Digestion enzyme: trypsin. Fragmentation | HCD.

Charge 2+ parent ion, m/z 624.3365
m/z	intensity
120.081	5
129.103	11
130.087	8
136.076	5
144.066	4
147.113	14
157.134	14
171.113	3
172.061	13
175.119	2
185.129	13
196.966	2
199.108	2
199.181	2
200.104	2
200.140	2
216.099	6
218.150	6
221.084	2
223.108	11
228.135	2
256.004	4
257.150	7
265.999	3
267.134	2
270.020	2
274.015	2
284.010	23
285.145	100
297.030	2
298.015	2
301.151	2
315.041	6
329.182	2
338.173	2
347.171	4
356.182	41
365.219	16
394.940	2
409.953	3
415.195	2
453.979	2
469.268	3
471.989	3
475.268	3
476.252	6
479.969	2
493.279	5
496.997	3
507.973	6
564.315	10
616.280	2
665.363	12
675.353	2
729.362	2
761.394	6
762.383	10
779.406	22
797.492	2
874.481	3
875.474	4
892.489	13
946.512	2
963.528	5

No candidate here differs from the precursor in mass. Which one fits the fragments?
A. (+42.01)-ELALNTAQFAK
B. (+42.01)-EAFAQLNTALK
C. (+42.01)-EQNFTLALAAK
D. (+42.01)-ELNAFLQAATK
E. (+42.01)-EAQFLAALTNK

It is A, (+42.01)-ELALNTAQFAK. b and y ions matched to peaks: 13 for A, 2 for B, 3 for C, 4 for D and 2 for E.

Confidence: firm, 99%
Annotation:
ion	m/z
b2	285.145
b3	356.182
y7	779.406
y3	365.219
int(LA-CO)	157.134
y1	147.113
int(LA)	185.129
b1	172.061
y8	892.489
y6	665.363
y1-H2O	129.103
y7-NH3	762.383
y5	564.315
y1-NH3	130.087
a2	257.150
y2	218.150
y7-H2O	761.394
int(NT)	216.099
y4-NH3	476.252
y4	493.279
imm. F	120.081
y9	963.528
a1	144.066
int(AQF)	347.171
y4-H2O	475.268
b4	469.268
y8-H2O	874.481
int(AQ)	200.104
y2-H2O	200.140
int(LN)	228.135
b2-H2O	267.134
int(LNT)	329.182
int(TAQ)	301.151
b3-H2O	338.173
int(NTAQ)	415.195